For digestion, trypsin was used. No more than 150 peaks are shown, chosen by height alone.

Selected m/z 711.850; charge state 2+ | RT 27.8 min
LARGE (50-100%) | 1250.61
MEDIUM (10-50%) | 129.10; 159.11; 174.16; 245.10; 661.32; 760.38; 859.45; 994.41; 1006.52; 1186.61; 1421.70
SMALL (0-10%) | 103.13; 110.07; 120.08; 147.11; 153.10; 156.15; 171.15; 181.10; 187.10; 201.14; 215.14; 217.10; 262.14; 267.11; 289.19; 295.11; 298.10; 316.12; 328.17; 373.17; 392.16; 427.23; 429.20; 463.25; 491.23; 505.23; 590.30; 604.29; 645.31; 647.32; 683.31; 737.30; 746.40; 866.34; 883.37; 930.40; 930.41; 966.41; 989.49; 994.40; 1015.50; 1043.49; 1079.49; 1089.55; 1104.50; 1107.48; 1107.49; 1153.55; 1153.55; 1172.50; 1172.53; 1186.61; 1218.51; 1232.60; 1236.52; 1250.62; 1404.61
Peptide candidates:
- TAPM[Oxidation]FVVGVNEDK, 0.99
Monoisotopic mass: 1421.6861 Da | Explained intensity: 59% | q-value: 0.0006 | Measured neutral mass: 1421.685 Da | Residues whose order the peaks leave open: T1-A2, N10-E11
Ions assigned:
m/z 147.11: y1
m/z 262.14: y2
m/z 505.23: y4
m/z 604.29: y5
m/z 661.32: y6
m/z 760.38: y7
m/z 859.45: y8
m/z 1006.52: y9
m/z 1153.55: y10
m/z 1250.61: y11
m/z 129.10: y1-H2O
m/z 373.17: y3-H2O
m/z 989.49: y9-NH3
m/z 1089.55: y10-CH4SO
m/z 1186.61: y11-CH4SO
m/z 1232.60: y11-H2O
m/z 645.31: b6-H2O
m/z 1015.50: b10-NH3
m/z 217.10: internal-PM[Oxidation]-CO
m/z 245.10: internal-PM[Oxidation]
m/z 267.11: internal-M[Oxidation]F-CO
m/z 295.11: internal-M[Oxidation]F
m/z 392.16: internal-PM[Oxidation]F
m/z 491.23: internal-PM[Oxidation]FV
m/z 590.30: internal-PM[Oxidation]FVV
m/z 647.32: internal-PM[Oxidation]FVVG
m/z 120.08: immonium F